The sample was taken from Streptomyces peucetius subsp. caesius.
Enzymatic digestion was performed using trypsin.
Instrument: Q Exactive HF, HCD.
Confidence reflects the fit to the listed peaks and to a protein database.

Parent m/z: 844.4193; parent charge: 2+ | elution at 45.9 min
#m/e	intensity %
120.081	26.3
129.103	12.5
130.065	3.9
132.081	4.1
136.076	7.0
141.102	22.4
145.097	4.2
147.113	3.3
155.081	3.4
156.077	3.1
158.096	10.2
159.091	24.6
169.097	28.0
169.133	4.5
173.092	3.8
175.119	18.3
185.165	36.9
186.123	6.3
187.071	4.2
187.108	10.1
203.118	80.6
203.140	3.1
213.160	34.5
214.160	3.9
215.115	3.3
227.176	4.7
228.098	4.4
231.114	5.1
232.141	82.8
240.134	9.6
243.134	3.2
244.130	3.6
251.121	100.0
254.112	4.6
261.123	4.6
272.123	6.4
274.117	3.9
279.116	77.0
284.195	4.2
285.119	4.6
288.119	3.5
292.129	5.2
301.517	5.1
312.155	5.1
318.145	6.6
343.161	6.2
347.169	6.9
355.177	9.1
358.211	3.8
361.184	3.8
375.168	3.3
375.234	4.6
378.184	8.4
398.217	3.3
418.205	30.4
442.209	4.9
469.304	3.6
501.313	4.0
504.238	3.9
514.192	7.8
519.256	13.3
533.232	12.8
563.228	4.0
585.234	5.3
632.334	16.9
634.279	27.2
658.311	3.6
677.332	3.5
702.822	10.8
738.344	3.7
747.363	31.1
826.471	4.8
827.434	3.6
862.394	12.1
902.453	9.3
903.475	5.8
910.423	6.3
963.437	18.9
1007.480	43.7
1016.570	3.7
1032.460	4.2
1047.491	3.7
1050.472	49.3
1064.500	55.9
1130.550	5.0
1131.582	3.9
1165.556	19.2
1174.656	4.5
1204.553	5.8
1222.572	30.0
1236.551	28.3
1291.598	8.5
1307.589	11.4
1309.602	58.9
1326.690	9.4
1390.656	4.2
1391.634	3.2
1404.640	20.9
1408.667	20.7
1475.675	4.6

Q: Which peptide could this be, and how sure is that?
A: VLAPAWSTDDISAEGR, probability 99%

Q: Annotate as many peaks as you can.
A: 232.141 y(2), 1050.472 y(10), 185.165 a(2), 213.160 b(2), 747.363 y(7), 1236.551 y(11), 159.091 imm W, 1404.640 y(13), 963.437 y(9), 175.119 y(1), 632.334 y(6), 519.256 y(5), 862.394 y(8), 1307.589 y(12), 702.822 y(13) 2+, 240.134 int APA, 355.177 int PAW, 442.209 int PAWS, 1475.675 y(14), 284.195 b(3), 1032.460 y(10)-H2O, 361.184 y(3), 738.344 y(14) 2+, 288.119 int SAE, 375.168 int WST, 215.115 y(2)-NH3
Probable second peptide in the scan: FMVSGTGPYLTDADGR (2+, m/z 843.90): 279.116 b(2), 347.169 y(3), 378.184 b(3), 418.205 y(4), 533.232 y(5), 634.279 y(6), 910.423 y(8), 1007.480 y(9), 1064.500 y(10), 1165.556 y(11), 1222.572 y(12), 1309.602 y(13), 1408.667 y(14)